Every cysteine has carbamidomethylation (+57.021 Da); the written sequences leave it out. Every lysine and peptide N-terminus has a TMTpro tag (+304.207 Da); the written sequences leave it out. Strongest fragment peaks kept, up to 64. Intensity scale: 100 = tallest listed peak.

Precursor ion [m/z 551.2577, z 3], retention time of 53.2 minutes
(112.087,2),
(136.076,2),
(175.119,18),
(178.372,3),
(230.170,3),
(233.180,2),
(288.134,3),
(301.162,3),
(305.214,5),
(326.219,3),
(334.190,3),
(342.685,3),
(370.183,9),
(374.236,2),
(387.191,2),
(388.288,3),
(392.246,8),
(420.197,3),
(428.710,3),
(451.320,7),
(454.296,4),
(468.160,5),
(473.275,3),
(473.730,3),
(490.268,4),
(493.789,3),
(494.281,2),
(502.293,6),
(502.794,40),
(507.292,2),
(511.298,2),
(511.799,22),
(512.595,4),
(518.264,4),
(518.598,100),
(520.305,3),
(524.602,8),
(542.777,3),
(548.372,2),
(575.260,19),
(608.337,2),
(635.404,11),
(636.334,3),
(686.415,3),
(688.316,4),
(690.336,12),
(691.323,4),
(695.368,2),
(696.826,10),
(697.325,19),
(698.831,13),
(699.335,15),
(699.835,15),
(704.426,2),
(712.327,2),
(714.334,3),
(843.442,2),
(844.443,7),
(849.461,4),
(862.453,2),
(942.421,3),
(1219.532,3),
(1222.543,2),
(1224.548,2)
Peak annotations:
ion	m/z
y1 +R	175.119
y5	575.260
y5++	288.134
y8++ +SQR	473.730
b1 +S	392.246
y6-NH3	714.334
b3-H3PO4	608.337
b4-H3PO4	695.368
b6-H3PO4++	490.268
b10-H3PO4++	690.336
parent-H3PO4+++	518.598
R-NH3 immonium	112.087
whole tag	305.214
Putative IDs: {"SFS(+79.97)SQRPGMDR": "likely"}
Measured neutral mass: 1650.751 Da

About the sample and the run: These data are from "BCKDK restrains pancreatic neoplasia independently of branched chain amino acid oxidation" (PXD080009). Source species: Mus musculus. Sample details: material: pancreas tissue; extract: phosphopeptide enrichment (Fe-NTA). Proteins were digested with trypsin. The peptide ions were fragmented by HCD; the mass spectrometer was Orbitrap Fusion Lumos.